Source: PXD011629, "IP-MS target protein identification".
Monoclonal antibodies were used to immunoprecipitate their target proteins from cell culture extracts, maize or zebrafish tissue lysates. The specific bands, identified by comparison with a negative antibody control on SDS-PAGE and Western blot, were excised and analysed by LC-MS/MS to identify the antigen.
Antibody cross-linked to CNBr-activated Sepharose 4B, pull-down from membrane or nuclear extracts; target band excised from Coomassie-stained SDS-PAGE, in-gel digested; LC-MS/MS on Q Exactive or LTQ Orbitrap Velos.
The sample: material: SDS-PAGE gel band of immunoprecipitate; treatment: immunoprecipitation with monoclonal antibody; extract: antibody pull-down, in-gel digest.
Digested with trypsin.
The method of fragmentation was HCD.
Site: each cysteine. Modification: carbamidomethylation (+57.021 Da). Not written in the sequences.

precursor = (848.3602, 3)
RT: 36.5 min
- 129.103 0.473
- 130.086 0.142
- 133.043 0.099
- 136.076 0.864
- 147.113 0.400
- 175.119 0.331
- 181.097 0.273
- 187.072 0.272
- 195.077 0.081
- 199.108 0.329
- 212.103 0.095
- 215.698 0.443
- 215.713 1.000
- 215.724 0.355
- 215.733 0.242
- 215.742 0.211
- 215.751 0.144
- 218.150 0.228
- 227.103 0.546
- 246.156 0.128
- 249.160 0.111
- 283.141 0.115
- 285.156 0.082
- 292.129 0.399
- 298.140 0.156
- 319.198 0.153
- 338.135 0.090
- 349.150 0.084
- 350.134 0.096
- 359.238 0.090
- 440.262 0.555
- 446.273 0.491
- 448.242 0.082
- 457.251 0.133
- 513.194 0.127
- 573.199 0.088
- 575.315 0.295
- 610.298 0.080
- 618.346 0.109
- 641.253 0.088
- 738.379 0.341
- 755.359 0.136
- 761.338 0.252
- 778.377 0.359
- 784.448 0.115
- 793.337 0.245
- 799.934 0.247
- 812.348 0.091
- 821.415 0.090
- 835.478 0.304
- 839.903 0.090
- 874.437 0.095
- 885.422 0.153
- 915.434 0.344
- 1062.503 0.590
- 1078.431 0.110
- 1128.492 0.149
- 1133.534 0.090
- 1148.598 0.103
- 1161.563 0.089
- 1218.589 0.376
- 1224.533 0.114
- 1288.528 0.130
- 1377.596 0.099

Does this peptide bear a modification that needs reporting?
Yes, namely oxidation on M16.

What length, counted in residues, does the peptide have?
Residues: 22.

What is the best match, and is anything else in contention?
{"EGENTQVAEPEACDQM(ox)YESLAR": "almost certain, 99%"}

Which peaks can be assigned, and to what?
136.076 (immonium Y), 446.273 (y_4+), 738.379 (y_6+), 175.119 (y_1+), 575.315 (y_5+), 187.072 (b_2+), 761.338 (y_13-CH4SO++), 793.337 (y_13++), 298.140 (int AEP), 885.422 (y_7+), 1128.492 (y_9+), 1288.528 (y_10+), 246.156 (y_2+), 513.194 (b_5-H2O+), 1224.533 (y_10-CH4SO+), 133.043 (immonium C(cam)), 812.348 (b_8-NH3+), 359.238 (y_3+), 821.415 (y_7-CH4SO+), 641.253 (b_6-H2O+), 573.199 (int PEACD)

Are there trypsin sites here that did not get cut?
The peptide contains none.